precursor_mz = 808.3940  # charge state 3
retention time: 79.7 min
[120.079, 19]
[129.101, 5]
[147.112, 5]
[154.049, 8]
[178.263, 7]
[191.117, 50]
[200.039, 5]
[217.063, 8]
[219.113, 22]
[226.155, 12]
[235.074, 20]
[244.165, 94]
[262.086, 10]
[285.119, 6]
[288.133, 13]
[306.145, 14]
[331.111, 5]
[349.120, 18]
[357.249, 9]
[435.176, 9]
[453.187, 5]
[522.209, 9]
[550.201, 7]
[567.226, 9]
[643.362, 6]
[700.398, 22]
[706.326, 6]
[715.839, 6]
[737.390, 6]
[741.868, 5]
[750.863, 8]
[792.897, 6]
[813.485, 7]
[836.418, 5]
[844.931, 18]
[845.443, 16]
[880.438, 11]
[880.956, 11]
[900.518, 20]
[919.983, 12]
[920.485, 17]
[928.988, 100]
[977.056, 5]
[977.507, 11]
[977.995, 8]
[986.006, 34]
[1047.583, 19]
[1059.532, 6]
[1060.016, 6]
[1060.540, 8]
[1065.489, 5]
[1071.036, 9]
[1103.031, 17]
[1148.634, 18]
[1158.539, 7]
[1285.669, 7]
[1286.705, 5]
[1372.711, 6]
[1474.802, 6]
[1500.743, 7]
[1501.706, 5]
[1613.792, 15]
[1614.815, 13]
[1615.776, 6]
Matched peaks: y1 +K = 147.112 | y2 +P = 244.165 | y3 +L = 357.249 | y7 = 700.398 | y8 +I = 813.485 | y9 +S = 900.518 | y10 +F = 1047.583 | y11 +T = 1148.634 | y12 +H = 1285.669 | y13 +S = 1372.711 | y14++ +T = 737.390 | y16++ +SQ = 844.931 | y17++ +A = 880.438 | y18++ +P = 928.988 | y19++ +N = 986.006 | y20++ +M[Oxidation] = 1059.532 | y21++ +S = 1103.031 | b2 +AF = 219.113 | b3 +S = 306.145 | b4 +M[Oxidation] = 453.187 | b5 +N = 567.226 | y1-H2O = 129.101 | y2-H2O = 226.155 | y15-NH3++ = 792.897 | y16-NH3++ = 836.418 | y18-H2O++ = 919.983 | y21-CH4SO++ = 1071.036 | b3-H2O = 288.133 | b4-H2O = 435.176 | b5-NH3 = 550.201 | a2 = 191.117 | int. SM[Oxidation]-H2O = 217.063 | int. SM[Oxidation] = 235.074 | int. M[Oxidation]N = 262.086 | int. SM[Oxidation]N = 349.120 | F immonium = 120.079 | y18-H2O++ iso1 = 920.485
Leading candidate: AFSM[Oxidation]NPASQTSHTFSIGSQALPK
Confidence: moderate
Observed mass: 2422.160 Da

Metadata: Sample conditions: organism: Saccharomyces cerevisiae. enzyme=trypsin. The data were collected using HCD fragmentation.